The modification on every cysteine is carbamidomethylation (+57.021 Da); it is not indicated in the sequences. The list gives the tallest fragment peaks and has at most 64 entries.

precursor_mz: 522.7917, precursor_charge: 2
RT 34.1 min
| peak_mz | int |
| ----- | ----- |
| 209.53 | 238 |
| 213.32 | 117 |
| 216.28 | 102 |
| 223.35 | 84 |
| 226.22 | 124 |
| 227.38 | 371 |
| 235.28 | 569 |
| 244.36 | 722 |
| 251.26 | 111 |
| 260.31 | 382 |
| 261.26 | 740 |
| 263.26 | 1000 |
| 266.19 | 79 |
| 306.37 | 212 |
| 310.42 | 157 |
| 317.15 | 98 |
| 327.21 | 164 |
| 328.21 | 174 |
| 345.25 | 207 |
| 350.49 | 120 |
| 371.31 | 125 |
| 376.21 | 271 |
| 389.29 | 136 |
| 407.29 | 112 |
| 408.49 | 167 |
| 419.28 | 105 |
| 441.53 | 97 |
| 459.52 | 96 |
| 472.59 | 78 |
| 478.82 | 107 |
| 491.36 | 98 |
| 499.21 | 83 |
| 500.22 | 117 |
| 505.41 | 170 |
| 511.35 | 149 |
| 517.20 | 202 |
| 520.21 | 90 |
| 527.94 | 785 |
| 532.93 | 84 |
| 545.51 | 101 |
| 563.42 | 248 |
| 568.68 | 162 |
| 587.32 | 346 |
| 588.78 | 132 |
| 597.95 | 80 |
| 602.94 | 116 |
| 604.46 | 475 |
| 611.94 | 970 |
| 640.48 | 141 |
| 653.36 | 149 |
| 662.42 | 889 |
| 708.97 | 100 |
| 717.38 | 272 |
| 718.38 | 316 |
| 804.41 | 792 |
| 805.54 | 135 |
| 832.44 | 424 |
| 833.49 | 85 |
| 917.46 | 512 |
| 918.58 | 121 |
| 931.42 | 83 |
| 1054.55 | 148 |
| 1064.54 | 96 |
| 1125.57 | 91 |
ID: IVNMPTELK
Probability correct: 0.90
Modified residues: none
Molecular formula: C46H81N11O14S
Error: +0.3 ppm
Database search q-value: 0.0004
Source protein: Toxin YwqJ (ywqJ, P96722)
Species: Bacillus subtilis
Order not fixed by the main ion series: P5-T6, L8-K9
Ion assignments: b2 (213.32) | y2 (260.31) | b3 (327.21) | y3-H2O (371.31) | y3 (389.29) | y5 (587.32) | y6 (718.38) | y7 (832.44) | y7 isotope (833.49) | y8 (931.42)

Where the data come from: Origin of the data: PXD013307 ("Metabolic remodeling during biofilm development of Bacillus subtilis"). Sample organism: Bacillus subtilis subsp. subtilis NCIB 3610 = ATCC 6051 = DSM 10. Recorded for this sample: strain: NCIB 3610; material: pellicle biofilm cells; time: 28 h. Digestion enzyme: trypsin. Dissociation method: HCD. MS2 resolution: low (0.5 m/z tolerance).